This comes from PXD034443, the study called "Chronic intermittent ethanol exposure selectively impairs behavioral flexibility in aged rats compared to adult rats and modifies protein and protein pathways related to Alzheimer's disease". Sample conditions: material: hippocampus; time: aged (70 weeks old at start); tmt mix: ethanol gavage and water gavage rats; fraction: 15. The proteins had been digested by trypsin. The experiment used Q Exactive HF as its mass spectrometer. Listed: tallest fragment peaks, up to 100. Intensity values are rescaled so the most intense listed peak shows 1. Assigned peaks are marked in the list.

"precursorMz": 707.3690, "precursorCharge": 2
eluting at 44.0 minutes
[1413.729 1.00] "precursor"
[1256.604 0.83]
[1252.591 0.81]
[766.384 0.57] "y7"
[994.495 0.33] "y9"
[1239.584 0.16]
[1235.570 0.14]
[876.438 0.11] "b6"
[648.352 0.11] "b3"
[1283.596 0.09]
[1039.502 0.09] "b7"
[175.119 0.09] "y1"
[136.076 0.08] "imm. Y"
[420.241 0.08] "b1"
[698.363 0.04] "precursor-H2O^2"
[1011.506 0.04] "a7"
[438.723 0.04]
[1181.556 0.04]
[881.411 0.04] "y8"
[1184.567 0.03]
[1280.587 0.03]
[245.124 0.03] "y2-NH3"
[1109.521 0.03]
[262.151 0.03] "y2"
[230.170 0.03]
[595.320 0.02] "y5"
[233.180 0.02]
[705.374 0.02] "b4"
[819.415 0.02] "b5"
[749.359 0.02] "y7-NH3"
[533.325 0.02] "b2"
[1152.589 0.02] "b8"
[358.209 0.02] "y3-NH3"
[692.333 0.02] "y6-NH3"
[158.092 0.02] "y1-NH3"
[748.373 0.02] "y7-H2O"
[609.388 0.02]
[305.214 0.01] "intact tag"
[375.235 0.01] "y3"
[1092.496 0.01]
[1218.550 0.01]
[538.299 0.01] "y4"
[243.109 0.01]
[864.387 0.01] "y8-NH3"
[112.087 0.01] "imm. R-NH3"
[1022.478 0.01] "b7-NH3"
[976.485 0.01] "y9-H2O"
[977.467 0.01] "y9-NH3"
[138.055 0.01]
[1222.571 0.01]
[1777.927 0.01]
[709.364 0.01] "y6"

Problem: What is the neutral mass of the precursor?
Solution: 1412.723 Da, the result of (m/z minus 1.00728) times 2.

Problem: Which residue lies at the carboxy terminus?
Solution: The residue is arginine (R).

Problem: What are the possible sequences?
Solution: [TMTpro]-DLDGNGYISR
Conf.: 99%
Alternatives: none close

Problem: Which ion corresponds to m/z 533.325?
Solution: The annotation at m/z 533.325 is b2, which stands for the first 2 residues (DL), charge 1+.

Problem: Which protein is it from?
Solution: Neuron-specific calcium-binding protein hippocalcin (Hpca, P84076), residues 109 to 118 (not unique: other genes encoding it, 2).

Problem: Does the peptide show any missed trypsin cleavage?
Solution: No.